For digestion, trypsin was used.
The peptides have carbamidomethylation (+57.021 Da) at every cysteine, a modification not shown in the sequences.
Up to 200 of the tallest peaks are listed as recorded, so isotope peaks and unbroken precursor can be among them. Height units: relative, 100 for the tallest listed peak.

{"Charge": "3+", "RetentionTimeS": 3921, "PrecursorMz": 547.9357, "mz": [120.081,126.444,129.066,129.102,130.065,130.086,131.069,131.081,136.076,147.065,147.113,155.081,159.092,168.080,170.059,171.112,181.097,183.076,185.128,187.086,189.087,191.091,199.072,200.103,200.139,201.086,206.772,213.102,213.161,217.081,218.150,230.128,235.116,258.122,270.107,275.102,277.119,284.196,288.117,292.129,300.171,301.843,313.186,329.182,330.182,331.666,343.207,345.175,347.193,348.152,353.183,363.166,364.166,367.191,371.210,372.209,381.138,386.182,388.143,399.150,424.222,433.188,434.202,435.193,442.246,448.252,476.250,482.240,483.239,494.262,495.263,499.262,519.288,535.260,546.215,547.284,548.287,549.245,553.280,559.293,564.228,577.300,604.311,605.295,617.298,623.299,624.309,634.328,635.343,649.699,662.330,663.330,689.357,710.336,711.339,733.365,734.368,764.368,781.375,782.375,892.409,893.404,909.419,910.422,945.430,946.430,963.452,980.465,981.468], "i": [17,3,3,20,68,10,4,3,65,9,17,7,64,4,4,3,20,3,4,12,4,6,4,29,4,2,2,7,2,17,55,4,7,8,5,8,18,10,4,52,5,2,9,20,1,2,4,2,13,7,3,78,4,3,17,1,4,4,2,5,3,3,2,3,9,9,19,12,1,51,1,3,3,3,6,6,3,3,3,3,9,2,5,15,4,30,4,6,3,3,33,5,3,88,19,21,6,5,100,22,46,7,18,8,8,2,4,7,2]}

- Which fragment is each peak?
  y1+ +K = 147.113, y2+ +A = 218.150, y3+ +E = 347.193, y4+ +F = 494.262, y5+ +E = 623.299, y6+ +S = 710.336, y7+ +A = 781.375, y9+ +AQ = 980.465, b2+ +YQ = 292.129, b3+ +A = 363.166, b4+ +L = 476.250, b5+ +W = 662.330, b6+ +A = 733.365, y1-H2O+ = 129.102, y1-NH3+ = 130.086, y2-H2O+ = 200.139, y3-H2O+ = 329.182, y5-H2O+ = 605.295, y8-NH3+ = 892.409, y9-NH3+ = 963.452, b2-NH3+ = 275.102, a4+ = 448.252, int EA-H2O = 183.076, int AL = 185.128, int SE-CO = 189.087, int SE-H2O = 199.072, int QA = 200.103, int EA = 201.086, int SE = 217.081, int WA-CO = 230.128, int WA = 258.122, int ASE-H2O = 270.107, int EF = 277.119, int ASE = 288.117, int LW = 300.171, int QAL = 313.186, int ALW = 371.210, int WAQ = 386.182, int ALWA = 442.246, imm(F) = 120.081, imm(Y) = 136.076, imm(W) = 159.092, y3-H2O+ isotope = 330.182, b3+ isotope = 364.166, y4+ isotope = 495.263, b5+ isotope = 663.330, y6+ isotope = 711.339, b6+ isotope = 734.368, y7+ isotope = 782.375, y8-NH3+ isotope = 893.404, y9+ isotope = 981.468

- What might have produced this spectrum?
  YQALWAQASEFEAK
Confidence: 99%
Could also be: n/a